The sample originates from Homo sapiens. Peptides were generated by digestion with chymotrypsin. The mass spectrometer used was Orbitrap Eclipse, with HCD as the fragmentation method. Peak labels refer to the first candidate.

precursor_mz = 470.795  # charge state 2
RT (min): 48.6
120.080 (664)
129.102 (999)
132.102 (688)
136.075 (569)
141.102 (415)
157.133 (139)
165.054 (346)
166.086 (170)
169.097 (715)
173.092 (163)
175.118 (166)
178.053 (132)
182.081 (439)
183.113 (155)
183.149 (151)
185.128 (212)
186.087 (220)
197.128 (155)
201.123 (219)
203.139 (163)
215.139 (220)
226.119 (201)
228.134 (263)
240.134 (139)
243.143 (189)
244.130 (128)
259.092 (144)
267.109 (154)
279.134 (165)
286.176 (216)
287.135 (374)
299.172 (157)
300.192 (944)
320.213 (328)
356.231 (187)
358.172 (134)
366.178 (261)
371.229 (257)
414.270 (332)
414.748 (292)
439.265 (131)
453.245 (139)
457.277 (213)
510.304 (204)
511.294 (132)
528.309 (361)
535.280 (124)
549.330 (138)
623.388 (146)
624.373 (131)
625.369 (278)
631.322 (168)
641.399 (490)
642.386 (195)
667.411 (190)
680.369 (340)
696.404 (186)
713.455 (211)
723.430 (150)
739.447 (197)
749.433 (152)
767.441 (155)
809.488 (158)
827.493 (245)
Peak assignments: 132.102 -> y1; 203.139 -> y2; 300.192 -> y3; 371.229 -> y4; 713.455 -> y7; 827.493 -> y8; 228.134 -> b2; 356.231 -> b3; 457.277 -> b4; 641.399 -> b6; 809.488 -> b8; 185.128 -> y2-H2O; 439.265 -> b4-H2O; 623.388 -> b6-H2O; 624.373 -> b6-NH3; 240.134 -> int. APA; 286.176 -> int. TIA; 414.270 -> int. KTIA
Ranked matches:
* INKTIAPAL, 0.98
Modified residues: none | Formula: C43H77N11O12 | Calculated monoisotopic mass: 939.5753 Da | Cleavages seen: 8 of 8 | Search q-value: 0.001 | Protein: Alpha-enolase (ENO1, P06733) | Neutral mass: 939.575 Da | Order not fixed by the main ion series: none